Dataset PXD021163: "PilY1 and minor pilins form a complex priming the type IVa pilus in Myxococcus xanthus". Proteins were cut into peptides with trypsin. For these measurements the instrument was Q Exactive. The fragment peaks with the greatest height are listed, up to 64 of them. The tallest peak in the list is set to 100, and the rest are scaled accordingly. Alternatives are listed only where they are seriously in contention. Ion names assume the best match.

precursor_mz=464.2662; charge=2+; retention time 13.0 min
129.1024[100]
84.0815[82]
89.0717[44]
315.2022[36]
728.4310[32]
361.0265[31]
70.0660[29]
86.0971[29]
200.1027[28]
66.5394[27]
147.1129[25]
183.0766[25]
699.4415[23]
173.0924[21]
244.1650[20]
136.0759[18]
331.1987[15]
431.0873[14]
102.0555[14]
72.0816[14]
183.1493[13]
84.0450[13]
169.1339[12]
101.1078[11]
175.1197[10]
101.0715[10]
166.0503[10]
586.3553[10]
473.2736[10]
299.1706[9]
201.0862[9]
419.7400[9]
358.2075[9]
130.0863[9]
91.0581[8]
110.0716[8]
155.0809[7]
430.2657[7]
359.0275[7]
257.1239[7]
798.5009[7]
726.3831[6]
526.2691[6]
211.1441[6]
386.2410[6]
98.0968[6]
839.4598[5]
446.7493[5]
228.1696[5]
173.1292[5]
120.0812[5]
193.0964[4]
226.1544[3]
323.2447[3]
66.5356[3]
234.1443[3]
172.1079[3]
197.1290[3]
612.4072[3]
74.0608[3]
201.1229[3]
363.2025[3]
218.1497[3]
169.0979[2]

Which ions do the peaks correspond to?
147.1129 is y1 | 244.1650 is y2 | 331.1987 is y3 | 430.2657 is y4 | 728.4310 is y7 | 200.1027 is b2 | 257.1239 is b3 | 129.1024 is y1-18 | 130.0863 is y1-17 | 226.1544 is y2-18 | 839.4598 is y8-17 | 419.7400 is y8-18(2+) | 183.0766 is b2-17 | 172.1079 is a2 | 299.1706 is internal-QGL | 70.0660 is P immonium | 72.0816 is V immonium | 84.0450 is Q-17 immonium | 84.0815 is K-17 immonium | 86.0971 is L/I immonium | 101.0715 is Q immonium | 101.1078 is K immonium

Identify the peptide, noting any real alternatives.
AQGLQVSPK [99%]
Likely interfering peptide: KVIISAPAK, 2+, precursor 463.81. Ions: 218.1497 is y2 | 228.1696 is b2 | 315.2022 is y3 | 386.2410 is y4 | 473.2736 is y5 | 586.3553 is y6 | 612.4072 is b6 | 699.4415 is y7